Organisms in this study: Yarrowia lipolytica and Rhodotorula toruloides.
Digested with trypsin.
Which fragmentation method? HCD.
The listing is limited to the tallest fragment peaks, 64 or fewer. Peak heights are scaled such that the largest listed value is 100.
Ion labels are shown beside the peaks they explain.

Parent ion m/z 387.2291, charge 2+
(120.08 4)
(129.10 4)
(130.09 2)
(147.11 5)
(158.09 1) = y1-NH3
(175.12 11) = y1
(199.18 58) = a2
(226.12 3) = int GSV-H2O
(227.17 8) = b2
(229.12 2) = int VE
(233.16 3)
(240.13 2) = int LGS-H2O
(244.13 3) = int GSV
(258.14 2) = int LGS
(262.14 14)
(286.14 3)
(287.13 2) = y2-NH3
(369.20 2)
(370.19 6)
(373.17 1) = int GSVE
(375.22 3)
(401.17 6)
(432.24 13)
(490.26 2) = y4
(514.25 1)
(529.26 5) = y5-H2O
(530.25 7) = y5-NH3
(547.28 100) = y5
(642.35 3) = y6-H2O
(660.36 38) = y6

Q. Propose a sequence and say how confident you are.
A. ILGSVER
ID confidence: highly likely
Not ruled out: nothing close

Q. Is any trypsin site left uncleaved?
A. Missed sites: 0.

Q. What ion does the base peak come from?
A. Assignment for m/z 547.28: y5, i.e. the last 5 residues (GSVER), charge 1+.

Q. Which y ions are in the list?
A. y1, y4, y5 and y6.

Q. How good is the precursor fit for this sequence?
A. Against the calculated m/z of 387.2294, the error is -0.8 ppm.